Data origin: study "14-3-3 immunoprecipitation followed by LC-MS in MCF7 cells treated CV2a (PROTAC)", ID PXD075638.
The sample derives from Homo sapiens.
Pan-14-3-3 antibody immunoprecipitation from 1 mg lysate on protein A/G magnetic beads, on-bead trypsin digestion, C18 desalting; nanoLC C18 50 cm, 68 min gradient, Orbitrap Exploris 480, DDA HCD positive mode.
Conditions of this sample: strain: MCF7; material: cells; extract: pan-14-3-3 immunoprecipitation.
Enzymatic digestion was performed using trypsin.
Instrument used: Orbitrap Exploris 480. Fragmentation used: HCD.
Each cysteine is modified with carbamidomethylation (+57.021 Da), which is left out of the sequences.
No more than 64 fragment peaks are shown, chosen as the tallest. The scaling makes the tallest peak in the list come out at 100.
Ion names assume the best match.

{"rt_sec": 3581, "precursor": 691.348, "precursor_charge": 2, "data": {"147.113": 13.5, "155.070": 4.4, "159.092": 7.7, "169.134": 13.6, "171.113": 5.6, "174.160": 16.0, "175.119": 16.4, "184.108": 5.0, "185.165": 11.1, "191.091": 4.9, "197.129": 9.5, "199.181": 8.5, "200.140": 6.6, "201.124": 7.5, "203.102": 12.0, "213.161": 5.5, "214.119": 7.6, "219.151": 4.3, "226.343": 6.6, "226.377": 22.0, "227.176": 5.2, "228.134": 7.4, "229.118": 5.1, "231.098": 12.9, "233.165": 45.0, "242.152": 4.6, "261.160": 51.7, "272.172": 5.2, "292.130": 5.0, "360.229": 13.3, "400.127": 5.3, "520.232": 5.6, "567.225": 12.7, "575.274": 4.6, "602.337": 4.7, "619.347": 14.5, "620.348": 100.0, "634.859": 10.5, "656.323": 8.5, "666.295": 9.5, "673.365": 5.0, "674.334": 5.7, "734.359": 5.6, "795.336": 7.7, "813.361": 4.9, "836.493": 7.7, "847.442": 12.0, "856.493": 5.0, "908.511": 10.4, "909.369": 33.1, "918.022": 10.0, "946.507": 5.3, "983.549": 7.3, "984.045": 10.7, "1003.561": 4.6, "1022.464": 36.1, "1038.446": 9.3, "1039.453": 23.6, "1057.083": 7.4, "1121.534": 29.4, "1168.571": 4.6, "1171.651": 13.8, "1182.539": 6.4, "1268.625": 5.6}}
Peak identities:
147.113,y1
567.225,y4
666.295,y5
795.336,y6
909.369,y7
1022.464,y8
1121.534,y9
261.160,b2
360.229,b3
233.165,a2
Best match: LFVINEVCEMK [0.99]
Modifications: only the fixed ones
Chemical formula: C61H100N14O18S2
Intensity explained: 32%
Bonds covered: 7 of 10
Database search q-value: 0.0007
From protein: Ribosome biogenesis protein BRX1 homolog (BRIX1, Q8TDN6)
Location: 100-110
Observed mass: 1380.681 Da
Residues whose order the peaks leave open: L1-F2, C8-M10